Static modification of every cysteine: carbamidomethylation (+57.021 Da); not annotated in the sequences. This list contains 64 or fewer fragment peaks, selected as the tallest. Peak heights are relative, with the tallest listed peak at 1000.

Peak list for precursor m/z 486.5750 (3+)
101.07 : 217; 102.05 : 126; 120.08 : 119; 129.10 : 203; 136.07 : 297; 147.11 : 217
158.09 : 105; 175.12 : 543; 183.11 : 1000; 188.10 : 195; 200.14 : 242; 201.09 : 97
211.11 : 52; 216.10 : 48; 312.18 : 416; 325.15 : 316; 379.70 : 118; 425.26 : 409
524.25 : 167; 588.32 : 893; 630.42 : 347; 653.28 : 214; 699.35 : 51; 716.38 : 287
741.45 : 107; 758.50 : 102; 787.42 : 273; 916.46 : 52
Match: QVNAEEAQYLHR, probability 99%
Error: -1.9 ppm; Precursor neutral mass: 1456.703 Da; Residues whose order the peaks leave open: Q1-E5
What each peak is:
mz,ion
101.07,a1
102.05,E immonium
136.07,Y immonium
158.09,y1-NH3
175.12,y1
200.14,a2
201.09,int AE
211.11,b2-NH3
312.18,y2
325.15,b3-NH3
425.26,y3
524.25,b5-H2O
588.32,y4
653.28,b6-H2O
699.35,y5-NH3
716.38,y5
787.42,y6
916.46,y7

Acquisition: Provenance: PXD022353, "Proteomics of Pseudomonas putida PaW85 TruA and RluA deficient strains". Sample from Pseudomonas putida KT2440. The study asks how loss of the tRNA pseudouridine synthases TruA or RluA changes the proteome of Pseudomonas putida, in relation to an elevated mutation frequency. Wild-type, truA deletion and rluA deletion strains were grown in three independent cultures each to mid-log phase and compared by label-free whole-cell proteomics. Recorded for this sample: strain: PaW85 (KT2440 isogenic); material: whole cells; genotype: rluA deletion; medium: M9 glucose + casamino acids; time: mid-log phase. enzyme=trypsin. The experiment used LTQ Orbitrap XL as its mass spectrometer.